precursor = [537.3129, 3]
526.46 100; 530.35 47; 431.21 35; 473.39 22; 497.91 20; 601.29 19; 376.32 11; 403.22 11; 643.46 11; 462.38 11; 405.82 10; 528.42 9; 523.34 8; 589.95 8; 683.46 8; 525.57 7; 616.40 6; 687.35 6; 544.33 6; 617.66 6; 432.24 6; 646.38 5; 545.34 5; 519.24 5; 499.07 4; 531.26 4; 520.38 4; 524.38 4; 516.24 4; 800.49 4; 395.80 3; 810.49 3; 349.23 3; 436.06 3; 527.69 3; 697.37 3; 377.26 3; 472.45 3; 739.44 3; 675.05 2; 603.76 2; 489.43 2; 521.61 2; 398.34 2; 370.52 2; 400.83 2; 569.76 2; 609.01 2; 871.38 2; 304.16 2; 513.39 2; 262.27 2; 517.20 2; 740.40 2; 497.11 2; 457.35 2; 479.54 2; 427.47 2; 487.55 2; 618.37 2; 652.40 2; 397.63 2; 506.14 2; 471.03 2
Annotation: {"616.40": "y(5)", "687.35": "y(6)", "800.49": "y(7)", "400.83": "y(7)²⁺", "472.45": "b(2)", "697.37": "b(4)", "810.49": "b(5)", "405.82": "b(5)²⁺", "462.38": "b(6)²⁺", "497.91": "b(7)²⁺", "528.42": "y(4)-NH3"}
Candidates, best first:
  (tmt)-QNPQILAALQER (90%)
Modifications: a TMT 6/10/11-plex tag on the N-terminus
Calculated mass: 1608.9150 Da
Precursor error: +1.1 ppm
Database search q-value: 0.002
Taxon: Homo sapiens
Neutral mass: 1608.917 Da
Specificity: one end was not made by the enzyme

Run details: Origin (species): Homo sapiens. Urea lysis, reduction/alkylation, methanol/chloroform precipitation, LysC/trypsin digestion, TMT 11-plex labelling, high-pH reversed-phase fractionation into 24 pooled fractions; nanoLC 190 min gradient on Orbitrap Fusion Lumos. Digestion was done with trypsin. The peptide ions were fragmented by CID; the mass spectrometer was Orbitrap Fusion Lumos. Expect fragment mass errors of up to 0.5 m/z.